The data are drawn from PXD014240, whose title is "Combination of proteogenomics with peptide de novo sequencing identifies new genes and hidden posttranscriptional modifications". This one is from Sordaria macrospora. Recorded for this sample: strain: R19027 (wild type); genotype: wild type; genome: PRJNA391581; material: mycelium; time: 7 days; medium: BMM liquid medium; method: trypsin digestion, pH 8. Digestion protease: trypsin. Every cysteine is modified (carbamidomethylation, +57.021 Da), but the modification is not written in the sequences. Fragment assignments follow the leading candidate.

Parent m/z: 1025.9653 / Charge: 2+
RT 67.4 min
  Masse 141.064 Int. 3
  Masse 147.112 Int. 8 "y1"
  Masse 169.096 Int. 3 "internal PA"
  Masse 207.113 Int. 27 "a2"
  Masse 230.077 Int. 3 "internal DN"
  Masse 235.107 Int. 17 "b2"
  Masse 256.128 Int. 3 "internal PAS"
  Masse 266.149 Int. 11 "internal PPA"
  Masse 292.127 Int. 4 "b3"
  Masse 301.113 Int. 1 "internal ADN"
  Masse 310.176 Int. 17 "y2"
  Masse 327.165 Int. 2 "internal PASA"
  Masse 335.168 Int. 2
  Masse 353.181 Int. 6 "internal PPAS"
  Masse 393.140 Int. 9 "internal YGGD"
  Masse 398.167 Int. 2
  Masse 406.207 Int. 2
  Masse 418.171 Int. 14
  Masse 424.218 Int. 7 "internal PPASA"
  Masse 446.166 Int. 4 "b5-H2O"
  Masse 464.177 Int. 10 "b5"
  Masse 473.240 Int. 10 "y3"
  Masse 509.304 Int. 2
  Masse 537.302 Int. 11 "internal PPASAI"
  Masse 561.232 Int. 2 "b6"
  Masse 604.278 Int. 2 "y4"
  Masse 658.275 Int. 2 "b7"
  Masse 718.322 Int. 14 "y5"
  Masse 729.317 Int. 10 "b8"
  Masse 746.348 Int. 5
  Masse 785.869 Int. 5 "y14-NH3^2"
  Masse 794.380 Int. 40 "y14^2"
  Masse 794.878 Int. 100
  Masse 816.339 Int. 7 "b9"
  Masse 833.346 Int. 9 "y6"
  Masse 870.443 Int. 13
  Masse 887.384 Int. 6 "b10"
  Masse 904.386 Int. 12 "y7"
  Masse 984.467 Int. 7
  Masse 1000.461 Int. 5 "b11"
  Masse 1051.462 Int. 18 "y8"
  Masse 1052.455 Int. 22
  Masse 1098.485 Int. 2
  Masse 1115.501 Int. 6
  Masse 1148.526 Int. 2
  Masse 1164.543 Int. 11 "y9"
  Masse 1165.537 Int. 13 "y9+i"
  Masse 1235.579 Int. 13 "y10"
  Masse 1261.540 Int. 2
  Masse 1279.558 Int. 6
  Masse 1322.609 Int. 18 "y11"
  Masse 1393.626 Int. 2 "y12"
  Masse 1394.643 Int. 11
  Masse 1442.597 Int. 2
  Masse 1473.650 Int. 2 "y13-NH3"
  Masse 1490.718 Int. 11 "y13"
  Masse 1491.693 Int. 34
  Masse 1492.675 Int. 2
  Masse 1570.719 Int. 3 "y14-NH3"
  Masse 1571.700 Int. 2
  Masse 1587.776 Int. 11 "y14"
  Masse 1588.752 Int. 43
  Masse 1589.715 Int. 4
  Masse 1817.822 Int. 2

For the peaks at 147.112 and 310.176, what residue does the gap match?
The separation is 163.064, consistent with tyrosine (Y) at residue mass 163.063.

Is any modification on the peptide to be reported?
Negative.

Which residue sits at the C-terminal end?
Lysine, i.e. K.

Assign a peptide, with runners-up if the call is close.
AYGGDPPASAIFADNMYYK - confident, 99%

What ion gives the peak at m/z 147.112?
Ion y1 is the peak at m/z 147.112: the last residue (K), charge 1+.

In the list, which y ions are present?
y1, y2, y3, y4, y5, y6, y7, y8, y9, y10, y11, y12, y13 and y14.

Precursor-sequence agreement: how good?
We calculate m/z 1025.9644, so the error is +0.9 ppm.

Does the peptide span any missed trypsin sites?
Missed sites: 0.